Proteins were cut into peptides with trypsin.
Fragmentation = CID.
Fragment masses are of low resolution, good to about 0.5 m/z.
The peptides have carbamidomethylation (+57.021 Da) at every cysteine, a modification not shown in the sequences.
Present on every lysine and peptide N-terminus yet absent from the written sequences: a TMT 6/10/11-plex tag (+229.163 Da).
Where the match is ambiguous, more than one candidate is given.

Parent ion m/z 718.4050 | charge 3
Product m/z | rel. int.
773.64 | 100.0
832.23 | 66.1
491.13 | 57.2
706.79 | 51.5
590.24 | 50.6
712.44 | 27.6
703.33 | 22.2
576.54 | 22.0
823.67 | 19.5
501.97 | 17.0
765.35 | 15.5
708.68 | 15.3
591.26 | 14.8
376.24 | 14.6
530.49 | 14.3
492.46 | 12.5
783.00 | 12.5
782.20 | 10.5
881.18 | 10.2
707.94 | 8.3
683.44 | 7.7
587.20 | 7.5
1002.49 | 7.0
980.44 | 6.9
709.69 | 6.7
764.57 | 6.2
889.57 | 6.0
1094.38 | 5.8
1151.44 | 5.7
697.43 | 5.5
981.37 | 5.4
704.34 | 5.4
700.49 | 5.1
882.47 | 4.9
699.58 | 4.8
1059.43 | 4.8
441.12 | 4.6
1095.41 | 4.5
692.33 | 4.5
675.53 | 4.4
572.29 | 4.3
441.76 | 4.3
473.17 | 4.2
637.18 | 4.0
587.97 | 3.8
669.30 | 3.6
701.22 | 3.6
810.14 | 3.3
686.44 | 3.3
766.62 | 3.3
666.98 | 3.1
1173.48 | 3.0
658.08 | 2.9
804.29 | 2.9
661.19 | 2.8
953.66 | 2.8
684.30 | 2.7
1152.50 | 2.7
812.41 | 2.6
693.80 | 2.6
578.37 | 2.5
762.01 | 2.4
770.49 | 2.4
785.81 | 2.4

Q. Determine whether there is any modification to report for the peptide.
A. No.

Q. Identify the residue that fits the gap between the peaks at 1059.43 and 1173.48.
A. Subtraction gives 114.05, which matches the residue mass of asparagine (N) (114.04).

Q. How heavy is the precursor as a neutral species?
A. 2152.193 Da = 3 × (m/z − 1.00728).

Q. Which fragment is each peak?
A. 376.24 y1 +K | 590.24 y3 +VD | 703.33 y4 +L | 1002.49 y7 +PTT | 501.97 y7^2+ | 1059.43 y8 +G | 530.49 y8^2+ | 1173.48 y9 +N | 587.20 y9^2+ | 980.44 b8 | 1094.38 b9 +N | 1151.44 b10 +G | 576.54 b10^2+ | 782.20 b14^2+ | 832.23 b15^2+ +V | 473.17 y2-18 | 572.29 y3-18 | 773.64 b14-18^2+ | 491.13 y2 or a3 | 712.44 parent-18^3+ | 591.26 y3 M+1 | 704.34 y4 M+1 | 981.37 b8 M+1 | 1095.41 b9 M+1 | 1152.50 b10 M+1

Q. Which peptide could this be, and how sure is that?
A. {"AAFGSFAVNGPTTLVDK": "almost certain"}

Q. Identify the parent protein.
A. Nuclear pore complex protein Nup50 (Nup50, Q9JIH2), residues 110 to 126.

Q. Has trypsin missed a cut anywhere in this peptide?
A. No site was missed.

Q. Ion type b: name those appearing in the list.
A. b8, b9, b10, b14 and b15.

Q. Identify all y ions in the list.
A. y1, y3, y4, y7, y8 and y9.